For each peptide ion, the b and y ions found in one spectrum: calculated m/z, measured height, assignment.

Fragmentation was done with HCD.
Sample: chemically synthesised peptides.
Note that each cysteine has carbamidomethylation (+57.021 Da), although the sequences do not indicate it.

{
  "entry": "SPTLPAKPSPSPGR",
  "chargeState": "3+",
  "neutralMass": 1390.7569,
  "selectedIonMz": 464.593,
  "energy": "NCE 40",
  "peak_list": [[165.100, 10, "y3++"], [175.119, 126, "y1"], [185.092, 255, "b2"], [232.140, 14, "y2"], [257.143, 59, "y5++"], [286.140, 104, "b3"], [300.659, 13, "y6++"], [329.193, 135, "y3"], [349.185, 60, "y7++"], [399.224, 15, "b4"], [413.233, 133, "y8++"], [416.225, 65, "y4"], [448.751, 11, "y9++"], [497.277, 126, "y10++"], [513.278, 288, "y5"], [553.819, 28, "y11++"], [600.310, 150, "y6"], [604.343, 12, "y12++"], [697.363, 999, "y7"], [825.458, 46, "y8"], [896.495, 39, "y9"], [993.548, 69, "y10"]]
}

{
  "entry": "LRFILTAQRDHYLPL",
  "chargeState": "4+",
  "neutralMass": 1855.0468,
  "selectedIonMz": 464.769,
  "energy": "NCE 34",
  "peak_list": [[132.102, 75, "y1"], [229.155, 999, "y2"], [265.676, 4, "b4++"], [270.192, 130, "b2"], [342.239, 25, "y3"], [372.742, 14, "b6++"], [417.261, 166, "b3"], [451.258, 134, "b11+++"], [457.248, 10, "y7++"], [505.612, 57, "b12+++"], [530.345, 318, "b4"], [543.307, 7, "b13+++"], [550.340, 12, "b9++"], [607.320, 5, "y10++"], [607.854, 367, "b10++"], [643.429, 54, "b5"], [676.383, 887, "b11++"], [757.915, 191, "b12++"], [814.457, 35, "b13++"], [1112.585, 4, "y9"]]
}

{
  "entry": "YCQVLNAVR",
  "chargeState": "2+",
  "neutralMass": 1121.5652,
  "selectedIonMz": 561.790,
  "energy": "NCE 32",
  "peak_list": [[175.119, 132, "y1"], [274.187, 51, "y2"], [286.679, 10, "y5++"], [324.101, 365, "b2"], [345.224, 75, "y3"], [400.243, 9, "y7++"], [452.160, 154, "b3"], [459.267, 265, "y4"], [480.258, 107, "y8++"], [551.228, 40, "b4"], [572.352, 593, "y5"], [664.312, 8, "b5"], [671.420, 549, "y6"], [778.355, 3, "b6"], [799.478, 999, "y7"], [849.392, 5, "b7"], [959.509, 136, "y8"]]
}

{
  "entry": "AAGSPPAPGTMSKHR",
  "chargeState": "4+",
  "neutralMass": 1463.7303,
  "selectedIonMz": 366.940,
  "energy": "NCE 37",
  "peak_list": [[143.081, 387, "b2"], [156.593, 64, "y2++"], [175.119, 820, "y1"], [200.103, 198, "b3"], [264.156, 70, "y4++"], [287.135, 511, "b4"], [305.161, 19, "y8+++"], [312.178, 486, "y2"], [329.676, 124, "y5++"], [380.200, 117, "y6++"], [384.188, 730, "b5"], [408.711, 170, "y7++"], [440.273, 267, "y3"], [457.237, 379, "y8++"], [481.241, 131, "b6"], [492.756, 19, "y9++"], [527.305, 939, "y4"], [658.345, 591, "y5"], [759.393, 318, "y6"], [816.414, 999, "y7"], [913.467, 297, "y8"], [1081.557, 33, "y10"]]
}

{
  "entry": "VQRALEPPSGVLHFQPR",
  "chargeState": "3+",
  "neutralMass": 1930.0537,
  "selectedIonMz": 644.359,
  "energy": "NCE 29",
  "peak_list": [[175.119, 773, "y1"], [272.172, 295, "y2"], [342.682, 547, "y5++"], [349.203, 229, "b6++"], [397.730, 197, "b7++"], [399.224, 364, "y6++"], [518.283, 217, "b10++"], [547.299, 633, "y4"], [567.817, 348, "b11++"], [569.312, 215, "y10++"], [617.838, 999, "y11++"], [684.358, 834, "y5"], [697.399, 961, "b6"], [797.442, 454, "y6"], [830.452, 420, "b15++"], [1035.558, 290, "b10"], [1134.627, 250, "b11"], [1247.711, 271, "b12"]]
}

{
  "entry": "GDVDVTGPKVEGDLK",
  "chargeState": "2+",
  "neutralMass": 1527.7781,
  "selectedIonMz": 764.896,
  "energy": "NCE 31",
  "peak_list": [[147.113, 365, "y1"], [173.056, 79, "b2"], [260.197, 999, "y2"], [272.124, 211, "b3"], [375.224, 17, "y3"], [387.151, 627, "b4"], [432.245, 161, "y4"], [471.766, 42, "y9++"], [486.219, 215, "b5"], [522.290, 181, "y10++"], [561.288, 166, "y5"], [571.824, 307, "y11++"], [587.267, 92, "b6"], [629.338, 273, "y12++"], [635.302, 17, "b13++"], [644.289, 47, "b7"], [660.356, 106, "y6"], [678.872, 516, "y13++"], [736.386, 50, "y14++"], [788.451, 16, "y7"], [869.436, 18, "b9"], [885.504, 299, "y8"], [942.525, 614, "y9"], [968.505, 106, "b10"], [1043.573, 910, "y10"], [1097.547, 185, "b11"], [1142.642, 144, "y11"], [1257.668, 151, "y12"], [1269.596, 749, "b13"], [1382.680, 136, "b14"]]
}

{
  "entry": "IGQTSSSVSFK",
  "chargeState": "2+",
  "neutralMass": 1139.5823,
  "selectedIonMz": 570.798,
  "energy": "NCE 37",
  "peak_list": [[147.113, 358, "y1"], [171.113, 286, "b2"], [284.160, 9, "y5++"], [294.181, 395, "y2"], [299.171, 214, "b3"], [371.193, 11, "y7++"], [381.213, 999, "y3"], [400.219, 33, "b4"], [421.716, 8, "y8++"], [480.282, 282, "y4"], [514.256, 11, "y10++"], [567.314, 382, "y5"], [654.346, 475, "y6"], [741.378, 814, "y7"], [842.425, 934, "y8"], [970.484, 73, "y9"], [1027.505, 803, "y10"]]
}

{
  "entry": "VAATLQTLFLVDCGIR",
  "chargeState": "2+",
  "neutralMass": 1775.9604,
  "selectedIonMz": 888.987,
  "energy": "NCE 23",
  "peak_list": [[171.113, 89, "b2"], [175.119, 118, "y1"], [242.150, 89, "b3"], [343.198, 226, "b4"], [345.224, 91, "y3"], [456.282, 307, "b5"], [505.255, 214, "y4"], [584.340, 188, "b6"], [620.282, 582, "y5"], [685.388, 148, "b7"], [719.350, 511, "y6"], [798.472, 190, "b8"], [832.435, 505, "y7"], [945.540, 165, "b9"], [979.503, 999, "y8"], [1058.625, 117, "b10"], [1092.587, 453, "y9"], [1157.693, 95, "b11"], [1193.635, 686, "y10"], [1321.693, 503, "y11"], [1434.777, 164, "y12"]]
}